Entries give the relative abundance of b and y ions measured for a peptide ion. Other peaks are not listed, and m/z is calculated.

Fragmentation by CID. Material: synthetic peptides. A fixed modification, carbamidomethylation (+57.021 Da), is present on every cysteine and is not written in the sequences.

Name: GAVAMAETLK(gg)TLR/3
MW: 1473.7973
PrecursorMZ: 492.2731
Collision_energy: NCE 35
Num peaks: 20
175.119 20 y1
228.134 130 b3
288.203 20 y2
299.171 70 b4
316.198 110 y4 2+
372.740 80 y5 2+
389.251 70 y3
423.264 90 y6 2+
430.212 60 b5
501.249 10 b6
523.304 220 y8 2+
543.784 30 b10 2+
588.824 390 y9 2+
624.342 999 y10 2+
630.292 40 b7
631.389 70 y4
673.877 470 y11 2+
731.339 20 b8
844.423 20 b9
845.520 20 y6

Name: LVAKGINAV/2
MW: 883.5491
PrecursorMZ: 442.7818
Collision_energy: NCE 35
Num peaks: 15
189.123 60 y2
213.160 370 b2
284.197 50 b3
303.166 70 y3
348.724 40 b7 2+
384.242 350 b8 2+
412.292 40 b4
469.313 20 b5
473.272 20 y5
582.397 160 b6
601.367 50 y6
672.404 999 y7
696.440 130 b7
767.477 280 b8
771.472 30 y8

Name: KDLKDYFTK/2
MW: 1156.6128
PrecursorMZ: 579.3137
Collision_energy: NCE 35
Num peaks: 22
243.158 120 b4 2+
244.129 250 b2
248.160 140 y2
300.671 40 b5 2+
357.213 200 b3
382.203 30 b6 2+
395.229 60 y3
401.211 50 y6 2+
455.737 80 b7 2+
457.753 450 y7 2+
485.308 270 b4
506.261 280 b8 2+
515.266 999 y8 2+
558.292 929 y4
600.335 330 b5
673.319 460 y5
763.398 140 b6
801.414 230 y6
910.467 170 b7
914.498 799 y7
1011.515 669 b8
1029.525 859 y8

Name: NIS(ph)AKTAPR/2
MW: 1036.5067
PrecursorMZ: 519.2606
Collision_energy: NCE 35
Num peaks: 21
175.119 50 y1
228.134 130 b2
272.172 160 y2
286.679 20 y5 2+
322.198 40 y6 2+
343.209 160 y3
348.160 50 b6 2+
383.678 20 b7 2+
395.133 120 b3
405.697 519 y7 2+
432.205 50 b8 2+
444.257 440 y4
462.239 999 y8 2+
466.170 40 b4
572.352 230 y5
594.265 60 b5
643.389 609 y6
695.312 150 b6
766.349 60 b7
810.387 270 y7
863.402 30 b8

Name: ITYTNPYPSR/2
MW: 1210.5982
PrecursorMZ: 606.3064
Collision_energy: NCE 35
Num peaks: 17
215.139 40 b2
262.151 10 y2
359.204 240 y3
367.185 10 y6 2+
378.202 10 b3
479.250 80 b4
499.241 310 y8 2+
522.267 50 y4
549.764 50 y9 2+
593.293 350 b5
619.320 999 y5
690.346 20 b6
733.363 230 y6
834.410 190 y7
853.409 100 b7
997.474 260 y8
1098.521 30 y9

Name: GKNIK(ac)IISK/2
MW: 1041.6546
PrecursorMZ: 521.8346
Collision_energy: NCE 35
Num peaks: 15
186.124 230 b2
234.145 170 y2
300.167 60 b3
347.229 130 y3
348.724 20 b6 2+
413.251 100 b4
460.313 160 y4
493.324 40 y8 2+
583.356 120 b5
630.419 450 y5
696.440 170 b6
743.503 350 y6
809.524 320 b7
857.545 999 y7
896.556 120 b8